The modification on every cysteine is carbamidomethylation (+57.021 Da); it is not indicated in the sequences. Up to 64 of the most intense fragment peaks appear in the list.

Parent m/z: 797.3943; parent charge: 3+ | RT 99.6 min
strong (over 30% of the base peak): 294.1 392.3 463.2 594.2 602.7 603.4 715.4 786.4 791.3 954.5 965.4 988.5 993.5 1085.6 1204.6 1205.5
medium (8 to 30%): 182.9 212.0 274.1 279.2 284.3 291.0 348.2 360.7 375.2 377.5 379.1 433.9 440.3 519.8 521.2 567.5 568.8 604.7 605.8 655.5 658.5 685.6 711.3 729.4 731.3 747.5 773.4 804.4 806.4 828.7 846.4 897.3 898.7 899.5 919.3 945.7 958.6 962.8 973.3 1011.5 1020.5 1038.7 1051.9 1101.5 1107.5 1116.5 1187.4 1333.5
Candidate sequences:
1) LSSWCIPLTGAPNSDNTLATSGK	90%
Molecular formula: C102H164N28O36S; Bonds covered: 6 of 22; Protein match: Peroxisome biogenesis factor 2 (PEX2, P28328); Organism: Homo sapiens; Neutral mass: 2389.161 Da; Order taken from the database: L1-S3, W4-A11, S14-L18, T20-K23
Annotation: 274.1 (y3-NH3) | 375.2 (y4-NH3) | 392.3 (y4) | 463.2 (y5) | 594.2 (b11++) | 602.7 (y12++) | 729.4 (b6-H2O) | 773.4 (y8-H2O) | 993.5 (y10) | 1051.9 (y20++) | 1107.5 (y11) | 1204.6 (y12)

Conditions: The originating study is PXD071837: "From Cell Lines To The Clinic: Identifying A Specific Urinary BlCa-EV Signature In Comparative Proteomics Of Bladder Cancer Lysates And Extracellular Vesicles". Sample origin: Homo sapiens. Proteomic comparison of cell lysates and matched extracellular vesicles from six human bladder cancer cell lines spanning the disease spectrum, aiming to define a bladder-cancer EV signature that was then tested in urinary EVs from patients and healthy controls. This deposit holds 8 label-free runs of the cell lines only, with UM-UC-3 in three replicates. The proteins underwent trypsin digestion. Spectra were acquired by HCD fragmentation; the instrument was Orbitrap Eclipse. The fragment scans are low resolution (about ±0.5 m/z).